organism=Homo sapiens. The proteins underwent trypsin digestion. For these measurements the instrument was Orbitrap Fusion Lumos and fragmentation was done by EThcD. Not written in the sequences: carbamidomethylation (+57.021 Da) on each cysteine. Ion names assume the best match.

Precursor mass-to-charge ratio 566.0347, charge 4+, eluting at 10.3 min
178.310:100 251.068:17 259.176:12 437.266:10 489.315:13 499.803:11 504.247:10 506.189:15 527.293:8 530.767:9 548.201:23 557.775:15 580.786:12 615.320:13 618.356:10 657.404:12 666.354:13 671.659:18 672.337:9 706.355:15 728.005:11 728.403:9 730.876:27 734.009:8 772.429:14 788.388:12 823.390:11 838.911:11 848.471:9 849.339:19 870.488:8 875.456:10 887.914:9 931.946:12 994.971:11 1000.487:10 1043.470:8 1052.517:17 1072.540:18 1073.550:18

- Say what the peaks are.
  y10^2 580.786, c4 489.315, c5 618.356, c7 875.456, c11^2 666.354, c12^2 730.876, c13^2 788.388, c14^2 838.911, c16^2 931.946, c18^2 1052.517

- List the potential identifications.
  TRITEEQDKGREDTEGQIR [confident]

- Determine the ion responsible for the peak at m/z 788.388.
  The peak at m/z 788.388 comes from c13^2, that is, the first 13 residues (TRITEEQDKGRED), charge 2+.

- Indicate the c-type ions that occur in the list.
  c4, c5, c7, c11, c12, c13, c14, c16 and c18.